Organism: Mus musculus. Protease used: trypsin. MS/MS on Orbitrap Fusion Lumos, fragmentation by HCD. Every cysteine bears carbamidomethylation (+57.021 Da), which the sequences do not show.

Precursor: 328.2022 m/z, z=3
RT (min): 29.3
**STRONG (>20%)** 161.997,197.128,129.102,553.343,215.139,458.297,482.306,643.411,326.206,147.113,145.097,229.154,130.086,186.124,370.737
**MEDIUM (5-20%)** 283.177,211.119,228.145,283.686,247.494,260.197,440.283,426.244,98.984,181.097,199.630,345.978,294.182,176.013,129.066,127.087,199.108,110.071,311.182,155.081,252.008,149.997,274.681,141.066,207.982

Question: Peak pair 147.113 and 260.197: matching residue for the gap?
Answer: The residue matching the gap of 113.084 is leucine or isoleucine (L/I), residue mass 113.084.

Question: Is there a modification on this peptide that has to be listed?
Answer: None to report.

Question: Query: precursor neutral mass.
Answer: 981.585 Da; that is (m/z − 1.00728) times 3.

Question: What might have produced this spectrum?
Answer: ELPGKPTIK (99%)

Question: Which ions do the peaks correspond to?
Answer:
y1-H2O+ 129.102
y1-NH3+ 130.086
y1+ 147.113
a2+ 215.139
y7+++ 247.494
y2+ 260.197
int. PGK 283.177
y7++ 370.737
y4-H2O+ 440.283
y4+ 458.297
y6+ 643.411